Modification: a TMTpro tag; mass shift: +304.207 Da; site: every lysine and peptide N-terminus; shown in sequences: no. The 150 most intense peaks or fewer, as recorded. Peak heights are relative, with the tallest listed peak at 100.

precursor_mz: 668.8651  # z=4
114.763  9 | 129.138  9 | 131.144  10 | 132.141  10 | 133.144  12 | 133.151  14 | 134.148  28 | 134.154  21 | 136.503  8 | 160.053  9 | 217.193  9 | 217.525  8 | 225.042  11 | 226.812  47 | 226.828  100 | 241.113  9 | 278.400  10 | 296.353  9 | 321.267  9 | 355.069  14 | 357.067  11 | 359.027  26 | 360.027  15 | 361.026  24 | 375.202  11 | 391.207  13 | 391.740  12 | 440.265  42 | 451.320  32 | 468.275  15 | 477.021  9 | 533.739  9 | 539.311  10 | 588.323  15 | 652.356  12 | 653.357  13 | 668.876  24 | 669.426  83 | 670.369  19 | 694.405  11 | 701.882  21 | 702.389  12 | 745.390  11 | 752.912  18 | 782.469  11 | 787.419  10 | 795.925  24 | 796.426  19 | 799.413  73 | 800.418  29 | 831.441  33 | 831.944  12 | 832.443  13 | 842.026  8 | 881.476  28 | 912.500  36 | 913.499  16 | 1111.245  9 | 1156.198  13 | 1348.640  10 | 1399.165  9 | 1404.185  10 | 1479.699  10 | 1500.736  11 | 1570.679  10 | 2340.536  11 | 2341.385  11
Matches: {"YTTEIVASTVQFLGAAGGEK and a sodium ion in place of a proton (+21.982 Da), position not fixed by the fragments": "fairly confident, 90%"}
From protein: Single-stranded DNA-binding protein (ssb, Q6MMP4) | Position in protein: 94-113 | Precursor neutral mass: 2671.431 Da
Assigned peaks:
* 129.138 = reporter ion
* 131.144 = reporter ion
* 132.141 = reporter ion
* 133.144 = reporter ion
* 133.151 = reporter ion
* 134.148 = reporter ion
* 134.154 = reporter ion
* 375.202 = internal-VQF
* 451.320 = y1
* 468.275 = b1
* 588.323 = y9 2+
* 652.356 = y10 2+
* 701.882 = y11 2+
* 702.389 = y11 2+ M+1
* 787.419 = y5
* 795.925 = y13 2+
* 796.426 = y13 2+ M+1
* 799.413 = b4
* 800.418 = b4 M+1
* 831.441 = y14 2+
* 831.944 = y14 2+ M+1
* 832.443 = y14 2+ M+2
* 912.500 = b5
* 913.499 = b5 M+1

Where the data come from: Protease: trypsin. Which instrument? Orbitrap Fusion Lumos.